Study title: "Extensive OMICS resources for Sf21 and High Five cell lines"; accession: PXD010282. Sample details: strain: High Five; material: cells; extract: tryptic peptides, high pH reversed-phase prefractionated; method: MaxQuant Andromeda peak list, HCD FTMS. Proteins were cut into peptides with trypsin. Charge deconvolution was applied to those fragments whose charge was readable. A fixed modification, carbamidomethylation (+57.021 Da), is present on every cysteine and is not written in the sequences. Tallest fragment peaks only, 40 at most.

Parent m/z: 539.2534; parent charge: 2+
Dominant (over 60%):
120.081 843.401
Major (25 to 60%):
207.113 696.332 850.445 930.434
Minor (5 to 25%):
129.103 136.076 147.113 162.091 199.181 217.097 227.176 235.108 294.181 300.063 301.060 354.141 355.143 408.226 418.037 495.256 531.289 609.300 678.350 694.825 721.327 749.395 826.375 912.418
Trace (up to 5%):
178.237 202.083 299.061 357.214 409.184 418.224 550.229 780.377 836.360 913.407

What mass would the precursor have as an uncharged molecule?
1076.492 Da, the result of (m/z minus 1.00728) times 2.

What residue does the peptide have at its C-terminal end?
Lysine [K].

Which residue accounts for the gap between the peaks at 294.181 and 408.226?
Gap of 114.045 observed, consistent with residue mass 114.043 for asparagine (N).

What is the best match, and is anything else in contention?
FSFSNSNFK, 0.99

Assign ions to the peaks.
120.081 -> imm. F, 843.401 -> y7, 930.434 -> y8, 696.332 -> y6, 207.113 -> a2, 235.108 -> b2, 609.300 -> y5, 129.103 -> y1-H2O, 495.256 -> y4, 408.226 -> y3, 912.418 -> y8-H2O, 294.181 -> y2, 826.375 -> y7-NH3, 217.097 -> b2-H2O, 147.113 -> y1, 913.407 -> y8-NH3, 202.083 -> int. SN

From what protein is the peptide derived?
UPF0488 protein CG14286 (LOC113505139, A0A7E5WSA6, Trichoplusia ni), residues 197 to 205.